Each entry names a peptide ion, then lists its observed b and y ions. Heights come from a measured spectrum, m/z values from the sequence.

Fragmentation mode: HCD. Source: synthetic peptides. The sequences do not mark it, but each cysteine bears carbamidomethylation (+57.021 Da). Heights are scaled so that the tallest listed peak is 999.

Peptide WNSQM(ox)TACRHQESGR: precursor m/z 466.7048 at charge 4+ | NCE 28
• 175.119:42 = y1
• 232.140:28 = y2
• 288.640:56 = y5²⁺
• 301.130:83 = b2
• 319.172:120 = y3
• 367.505:20 = y9³⁺
• 388.162:37 = b3
• 401.188:44 = y10³⁺
• 430.182:42 = b10³⁺
• 435.220:103 = y7²⁺
• 448.215:136 = y4
• 450.200:167 = y11³⁺
• 492.886:144 = y12³⁺
• 515.236:528 = y8²⁺
• 515.882:93 = b12³⁺
• 516.220:222 = b4
• 521.897:905 = y13³⁺
• 550.754:404 = y9²⁺
• 559.911:999 = y14³⁺
• 563.900:66 = b14³⁺
• 576.274:117 = y5
• 601.278:565 = y10²⁺
• 674.796:383 = y11²⁺
• 713.333:38 = y6
• 738.825:111 = y12²⁺
• 782.341:38 = y13²⁺

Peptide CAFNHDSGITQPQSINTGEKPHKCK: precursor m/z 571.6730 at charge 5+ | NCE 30
• 147.113:25 = y1
• 232.075:44 = b2
• 307.143:67 = y2
• 435.238:33 = y3
• 445.167:84 = b8²⁺
• 492.258:28 = y8²⁺
• 501.709:59 = b9²⁺
• 541.947:323 = y14³⁺
• 542.782:77 = y9²⁺
• 552.232:116 = b10²⁺
• 572.297:999 = y4
• 599.803:235 = y10²⁺
• 616.262:66 = b11²⁺
• 656.346:94 = y11²⁺
• 669.350:91 = y5
• 699.862:340 = y12²⁺
• 763.891:57 = y13²⁺
• 797.445:36 = y6
• 812.417:250 = y14²⁺
• 889.326:152 = b8
• 983.509:48 = y8
• 983.512:48 = y17²⁺
• 1002.410:115 = b9
• 1198.600:35 = y10

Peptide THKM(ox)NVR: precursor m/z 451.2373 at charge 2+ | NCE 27
• 175.119:934 = y1
• 239.114:922 = b2
• 400.713:582 = y6²⁺
• 535.266:304 = y4
• 663.361:999 = y5

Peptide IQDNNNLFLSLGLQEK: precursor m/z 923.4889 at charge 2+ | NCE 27
• 147.113:68 = y1
• 242.150:426 = b2
• 276.155:138 = y2
• 357.177:135 = b3
• 404.214:185 = y3
• 471.220:55 = b4
• 517.298:137 = y4
• 574.320:999 = y5
• 585.263:95 = b5
• 687.404:320 = y6
• 699.306:95 = b6
• 774.436:758 = y7
• 812.390:116 = b7
• 866.947:54 = y15²⁺
• 887.520:656 = y8
• 959.458:57 = b8
• 1034.588:873 = y9
• 1072.542:25 = b9
• 1147.672:270 = y10
• 1159.574:23 = b10
• 1261.715:187 = y11
• 1272.658:34 = b11
• 1375.758:107 = y12
• 1442.764:21 = b13
• 1489.801:113 = y13
• 1604.828:346 = y14

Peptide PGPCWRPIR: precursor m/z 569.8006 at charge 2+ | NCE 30
• 155.081:152 = b2
• 175.119:999 = y1
• 288.203:52 = y2
• 385.256:305 = y3
• 492.763:426 = y7²⁺
• 521.274:268 = y8²⁺
• 754.345:158 = b6
• 964.482:379 = b8

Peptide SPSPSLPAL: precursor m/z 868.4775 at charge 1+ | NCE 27
• 185.092:42 = b2
• 203.139:3 = y2
• 272.124:45 = b3
• 300.192:330 = y3
• 369.177:39 = b4
• 413.276:72 = y4
• 456.209:72 = b5
• 500.308:2 = y5
• 569.293:999 = b6
• 597.361:369 = y6
• 666.346:39 = b7
• 684.393:76 = y7
• 737.383:104 = b8
• 781.445:17 = y8

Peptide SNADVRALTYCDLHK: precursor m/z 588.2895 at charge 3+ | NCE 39
• 147.113:350 = y1
• 202.082:999 = b2
• 284.172:979 = y2
• 397.256:376 = y3
• 418.192:43 = y6²⁺
• 512.283:139 = y4
• 626.293:235 = b11²⁺
• 638.827:33 = y10²⁺
• 643.316:38 = b6
• 672.313:386 = y5
• 688.361:471 = y11²⁺
• 714.353:36 = b7
• 745.875:120 = y12²⁺
• 781.393:150 = y13²⁺
• 827.437:43 = b8
• 835.377:215 = y6
• 928.485:45 = b9
• 936.424:229 = y7
• 1120.546:43 = y9

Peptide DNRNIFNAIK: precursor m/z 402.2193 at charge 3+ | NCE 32
• 147.113:485 = y1
• 193.593:18 = b3²⁺
• 230.077:34 = b2
• 250.614:53 = b4²⁺
• 260.197:310 = y2
• 296.676:12 = y5²⁺
• 307.156:22 = b5²⁺
• 331.234:176 = y3
• 386.178:329 = b3
• 410.240:17 = y7²⁺
• 445.277:464 = y4
• 473.230:43 = b8²⁺
• 488.290:27 = y8²⁺
• 500.221:999 = b4
• 545.312:37 = y9²⁺
• 592.345:743 = y5
• 613.305:345 = b5
• 760.374:25 = b6

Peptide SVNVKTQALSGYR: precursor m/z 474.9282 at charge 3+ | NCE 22
• 175.119:5 = y1
• 187.108:136 = b2
• 241.622:12 = y4²⁺
• 298.164:16 = y5²⁺
• 301.151:22 = b3
• 379.214:3 = b7²⁺
• 395.204:44 = y3
• 400.219:13 = b4
• 414.732:18 = b8²⁺
• 448.235:3 = y8²⁺
• 471.274:12 = b9²⁺
• 482.236:179 = y4
• 512.283:79 = y9²⁺
• 514.790:4 = b10²⁺
• 561.817:74 = y10²⁺
• 595.320:49 = y5
• 618.838:999 = y11²⁺
• 629.362:4 = b6
• 666.357:31 = y6
• 668.373:10 = y12²⁺
• 757.420:11 = b7
• 794.416:11 = y7
• 828.457:68 = b8
• 895.463:44 = y8
• 941.541:4 = b9
• 1023.558:15 = y9

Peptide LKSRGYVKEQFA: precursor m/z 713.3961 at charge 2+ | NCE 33
• 237.123:249 = y2
• 242.186:57 = b2
• 365.182:66 = y3
• 402.740:44 = b7²⁺
• 466.787:167 = b8²⁺
• 485.319:99 = b4
• 494.225:35 = y4
• 531.309:428 = b9²⁺
• 542.341:31 = b5
• 592.807:49 = y10²⁺
• 595.338:999 = b10²⁺
• 622.320:163 = y5
• 656.854:74 = y11²⁺
• 668.872:661 = b11²⁺
• 705.404:349 = b6
• 721.388:36 = y6
• 804.473:668 = b7
• 932.568:574 = b8
• 941.473:31 = y8
• 1061.610:439 = b9
• 1184.606:129 = y10
• 1189.669:54 = b10

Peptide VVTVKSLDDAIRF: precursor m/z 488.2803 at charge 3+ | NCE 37
• 166.086:475 = y1
• 199.144:215 = b2
• 300.192:22 = b3
• 322.187:80 = y2
• 435.271:80 = y3
• 506.309:380 = y4
• 532.790:352 = y9²⁺
• 582.325:28 = y10²⁺
• 621.336:341 = y5
• 632.848:49 = y11²⁺
• 682.383:21 = y12²⁺
• 736.362:285 = y6
• 849.446:293 = y7
• 936.479:999 = y8
• 1064.573:391 = y9
• 1163.642:25 = y10